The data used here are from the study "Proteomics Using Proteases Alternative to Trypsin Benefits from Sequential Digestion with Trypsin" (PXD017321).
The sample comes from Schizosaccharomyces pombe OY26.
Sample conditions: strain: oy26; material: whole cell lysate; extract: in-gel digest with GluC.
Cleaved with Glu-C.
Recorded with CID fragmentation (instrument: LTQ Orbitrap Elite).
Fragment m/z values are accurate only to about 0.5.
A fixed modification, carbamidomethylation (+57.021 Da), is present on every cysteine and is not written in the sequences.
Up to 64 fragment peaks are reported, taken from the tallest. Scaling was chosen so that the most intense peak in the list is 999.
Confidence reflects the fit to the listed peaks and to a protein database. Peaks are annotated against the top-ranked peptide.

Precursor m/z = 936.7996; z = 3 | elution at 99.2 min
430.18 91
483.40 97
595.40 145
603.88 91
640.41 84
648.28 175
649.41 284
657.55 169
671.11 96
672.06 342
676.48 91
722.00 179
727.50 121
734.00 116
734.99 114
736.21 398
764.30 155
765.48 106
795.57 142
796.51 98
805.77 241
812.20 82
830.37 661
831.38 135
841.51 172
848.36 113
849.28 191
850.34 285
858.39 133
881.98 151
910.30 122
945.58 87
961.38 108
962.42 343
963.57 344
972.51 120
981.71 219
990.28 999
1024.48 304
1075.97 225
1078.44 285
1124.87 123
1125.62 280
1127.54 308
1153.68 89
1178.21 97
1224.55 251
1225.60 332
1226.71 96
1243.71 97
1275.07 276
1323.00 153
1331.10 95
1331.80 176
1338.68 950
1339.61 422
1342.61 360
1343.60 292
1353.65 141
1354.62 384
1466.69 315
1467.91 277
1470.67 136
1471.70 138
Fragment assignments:
990.28: b18^2
1338.68: y13
830.37: y8
1339.61: y13 M+1
736.21: b13^2
1342.61: b12
672.06: b12^2
1225.60: b11-H2O
1466.69: y14
1127.54: y11
1343.60: b12 M+1
1275.07: b24^2
1224.55: y12-NH3
1075.97: y20^2 or b20^2
841.51: b15^2
1471.70: b13 M+1
1470.67: b13
831.38: y8 M+1
1243.71: b11
1226.71: b11-H2O M+1
1331.10: b25^2 or y25-H2O^2
430.18: a4
Candidates, best first:
1. EQSITVHLYDGVQPNPTVGNVNQGLE	90%
Mods: none
Formula: C121H190N34O43
Calculated mass: 2807.3726 Da
Intensity explained: 50%
Bonds covered: 6 of 25
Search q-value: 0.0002
From protein: Alcohol dehydrogenase 4 (adh4, Q09669)
Stretches of unproven order: E1-G11, P14-N15, P16-V18, G19-G24, L25-E26